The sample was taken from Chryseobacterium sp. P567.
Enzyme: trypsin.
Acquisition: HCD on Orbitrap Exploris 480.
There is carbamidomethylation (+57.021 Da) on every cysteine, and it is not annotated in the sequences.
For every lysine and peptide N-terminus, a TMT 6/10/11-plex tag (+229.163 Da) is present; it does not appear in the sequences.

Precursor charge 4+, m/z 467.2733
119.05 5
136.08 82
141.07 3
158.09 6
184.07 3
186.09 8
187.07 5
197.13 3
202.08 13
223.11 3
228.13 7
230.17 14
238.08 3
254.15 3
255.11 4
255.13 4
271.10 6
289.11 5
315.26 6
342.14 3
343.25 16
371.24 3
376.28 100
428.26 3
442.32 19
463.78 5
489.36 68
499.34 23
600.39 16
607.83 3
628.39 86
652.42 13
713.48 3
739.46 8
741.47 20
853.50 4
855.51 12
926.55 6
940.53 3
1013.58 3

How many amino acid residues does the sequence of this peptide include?
13 residues.

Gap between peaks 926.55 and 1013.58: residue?
Subtraction gives 87.03, which matches the residue mass of serine (S) (87.03).

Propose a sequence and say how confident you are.
LVGEINASNSYIK
Est. probability: 99%

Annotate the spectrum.
mz,ion
136.08,Imm-Y
158.09,internal NA-CO
186.09,internal NA
187.07,internal GE
228.13,internal IN
230.17,tag ion
271.10,internal SNS-H2O
289.11,internal SNS
315.26,a1
343.25,b1
376.28,y1
442.32,b2
489.36,y2
499.34,b3
600.39,a4
628.39,b4
652.42,y3
713.48,a5
739.46,y4
741.47,b5
853.50,y5
855.51,b6
926.55,b7
940.53,y6
1013.58,b8

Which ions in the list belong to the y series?
y1, y2, y3, y4, y5 and y6.